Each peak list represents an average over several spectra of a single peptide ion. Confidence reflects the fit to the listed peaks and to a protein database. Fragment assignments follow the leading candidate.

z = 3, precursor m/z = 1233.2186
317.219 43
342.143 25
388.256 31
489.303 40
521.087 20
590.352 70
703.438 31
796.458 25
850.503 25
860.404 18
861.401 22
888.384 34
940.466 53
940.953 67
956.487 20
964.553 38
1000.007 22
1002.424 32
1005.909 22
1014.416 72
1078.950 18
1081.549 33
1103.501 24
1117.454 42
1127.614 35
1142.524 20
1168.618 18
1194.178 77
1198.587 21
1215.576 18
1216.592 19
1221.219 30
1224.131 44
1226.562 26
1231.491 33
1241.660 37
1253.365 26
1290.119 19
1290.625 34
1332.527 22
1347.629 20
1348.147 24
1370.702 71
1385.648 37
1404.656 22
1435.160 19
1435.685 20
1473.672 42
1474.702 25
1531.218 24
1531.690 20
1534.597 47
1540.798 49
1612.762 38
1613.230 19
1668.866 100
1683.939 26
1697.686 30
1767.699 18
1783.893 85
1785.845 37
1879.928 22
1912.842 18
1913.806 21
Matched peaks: 317.22 = y3, 342.14 = b4-H2O, 388.26 = y4, 489.30 = y5, 590.35 = y6, 703.44 = y7, 850.50 = y8, 860.40 = a8, 888.38 = b8, 956.49 = y18²⁺, 964.55 = y9, 1000.01 = y19²⁺, 1081.55 = y20²⁺, 1127.61 = y10, 1142.52 = y31³⁺, 1241.66 = y11, 1290.63 = y24²⁺, 1348.15 = y25²⁺, 1370.70 = y12, 1531.69 = y28²⁺, 1540.80 = y14, 1613.23 = y29²⁺, 1668.87 = y16, 1783.89 = y17
Top candidate: GNTSLYDHN[Deamidated]DN[Deamidated]TSDYSKN[Deamidated]GAGIENYNFITTAGLK
ID confidence: 90%
Also possible: GN[Deamidated]TSLYDHN[Deamidated]DNTSDYSKN[Deamidated]GAGIENYNFITTAGLK (confidence 5%)
Positional isomers that this scan does not fully resolve.
Mods: deamidation on N9, deamidation on N11 and deamidation on N18 | Explained intensity: 43% | Backbone bonds with an ion: 22 of 33 | Stretches of unproven order: G1-T3, S4-L5, D7-H8, N11-D14, G19-A20, G21-I22, G32-K34

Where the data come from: Organism(s): Escherichia coli. For these spectra the fragmentation method was HCD.